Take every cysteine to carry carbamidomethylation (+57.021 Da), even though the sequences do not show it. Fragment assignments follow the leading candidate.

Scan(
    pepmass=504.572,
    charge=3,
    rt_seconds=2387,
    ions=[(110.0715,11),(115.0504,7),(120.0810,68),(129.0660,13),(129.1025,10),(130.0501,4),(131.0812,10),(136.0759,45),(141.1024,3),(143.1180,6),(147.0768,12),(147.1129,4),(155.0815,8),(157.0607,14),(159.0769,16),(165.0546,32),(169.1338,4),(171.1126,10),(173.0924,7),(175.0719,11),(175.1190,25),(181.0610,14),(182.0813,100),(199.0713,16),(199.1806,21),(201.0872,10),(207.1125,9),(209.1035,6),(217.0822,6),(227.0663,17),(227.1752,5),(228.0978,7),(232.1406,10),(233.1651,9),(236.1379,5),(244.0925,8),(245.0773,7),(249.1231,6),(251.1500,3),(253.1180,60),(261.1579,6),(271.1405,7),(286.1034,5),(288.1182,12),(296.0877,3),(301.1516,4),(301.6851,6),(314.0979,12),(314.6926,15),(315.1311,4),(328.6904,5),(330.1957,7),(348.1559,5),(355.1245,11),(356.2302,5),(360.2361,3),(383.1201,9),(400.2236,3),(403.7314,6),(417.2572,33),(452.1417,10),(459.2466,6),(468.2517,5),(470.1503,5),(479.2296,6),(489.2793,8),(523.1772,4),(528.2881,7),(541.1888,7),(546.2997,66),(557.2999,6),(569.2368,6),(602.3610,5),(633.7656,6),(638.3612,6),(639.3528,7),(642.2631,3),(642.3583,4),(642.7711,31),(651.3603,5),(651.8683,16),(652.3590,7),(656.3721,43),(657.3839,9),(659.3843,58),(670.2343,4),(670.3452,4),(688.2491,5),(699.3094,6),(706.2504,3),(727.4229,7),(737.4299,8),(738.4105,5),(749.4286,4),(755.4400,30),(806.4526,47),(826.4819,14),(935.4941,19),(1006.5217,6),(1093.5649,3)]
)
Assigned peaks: imm. F (120.0810) | y3 (546.2997) | y4 (659.3843) | y5 (806.4526) | y2 (417.2572) | y1 (175.1190) | y6 (935.4941) | b2-H2O (227.0663) | internal SAE (288.1182) | b3-H2O (314.0979) | b2 (245.0773) | y3-H2O (528.2881) | y4++ (330.1957) | a2 (217.0822) | y6-H2O++ (459.2466) | y5++ (403.7314) | internal AEF (348.1559) | b7-H2O (688.2491) | y6++ (468.2517) | y4-NH3 (642.3583) | b7 (706.2504) | y8 (1093.5649)
First choice: EDSSSAEFLEK[+114.0429]R
ID confidence: 99%
Other candidates: none found
Mods: a diglycine remnant of ubiquitin on K11; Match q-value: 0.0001; Protein match: Sorting nexin-1 (Snx1, Q9WV80); Position in protein: 227-238; Neutral mass: 1510.694 Da

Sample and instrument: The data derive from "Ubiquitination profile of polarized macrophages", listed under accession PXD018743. The analysed material came from Mus musculus. Sample conditions: material: macrophages; treatment: lipopolysaccharide; extract: K-ε-GG ubiquitin remnant peptide enrichment. The peptides result from digestion with trypsin. Tandem mass spectra were obtained on Q Exactive by means of HCD fragmentation.